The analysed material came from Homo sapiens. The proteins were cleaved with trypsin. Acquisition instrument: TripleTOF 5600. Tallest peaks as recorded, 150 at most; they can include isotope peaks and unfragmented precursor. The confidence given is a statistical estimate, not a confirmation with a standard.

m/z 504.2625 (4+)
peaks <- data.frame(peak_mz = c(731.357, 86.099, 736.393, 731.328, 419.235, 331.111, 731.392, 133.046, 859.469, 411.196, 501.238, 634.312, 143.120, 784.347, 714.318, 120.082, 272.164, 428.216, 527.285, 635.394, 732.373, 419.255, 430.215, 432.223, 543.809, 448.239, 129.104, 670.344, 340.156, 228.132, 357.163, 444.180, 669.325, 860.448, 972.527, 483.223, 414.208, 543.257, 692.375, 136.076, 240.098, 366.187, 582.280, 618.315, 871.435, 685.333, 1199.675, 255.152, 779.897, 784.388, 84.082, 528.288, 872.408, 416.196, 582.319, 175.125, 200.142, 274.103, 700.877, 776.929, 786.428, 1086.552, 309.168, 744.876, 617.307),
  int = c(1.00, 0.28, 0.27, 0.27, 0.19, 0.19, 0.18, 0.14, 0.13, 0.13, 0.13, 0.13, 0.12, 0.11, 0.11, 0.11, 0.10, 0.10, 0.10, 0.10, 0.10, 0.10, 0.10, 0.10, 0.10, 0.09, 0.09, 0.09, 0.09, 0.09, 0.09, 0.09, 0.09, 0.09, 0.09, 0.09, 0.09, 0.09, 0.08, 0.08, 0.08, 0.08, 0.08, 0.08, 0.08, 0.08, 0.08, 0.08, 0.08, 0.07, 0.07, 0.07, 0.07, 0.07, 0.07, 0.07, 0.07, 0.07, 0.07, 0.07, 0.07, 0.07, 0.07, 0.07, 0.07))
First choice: [Acetyl]-AC[Carbamidomethyl]GLVASNLNLKPGEC[Carbamidomethyl]LR - fairly confident
PTMs: acetylation on the N-terminus, carbamidomethylation on C2 and carbamidomethylation on C16
Elemental formula: C84H144N26O27S2
Calculated mass: 2013.0136 Da
Precursor mass error: +3.6 ppm
Share of listed intensity explained: 41%
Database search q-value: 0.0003
Source protein: Galectin-1 (LGALS1, P09382)
Peak labels: 84.082 K-NH3 immonium, 86.099 L/I immonium, 133.046 C(cam) immonium, 331.111 b3, 366.187 y6^2+, 430.215 internal-C[Carbamidomethyl]GLV, 448.239 y3, 543.257 b5, 634.312 y5, 692.375 y12-NH3^2+, 700.877 y12^2+, 714.318 y6-NH3, 731.357 y6, 736.393 y13^2+, 776.929 y14-H2O^2+, 859.469 y7, 972.527 y8, 1199.675 y10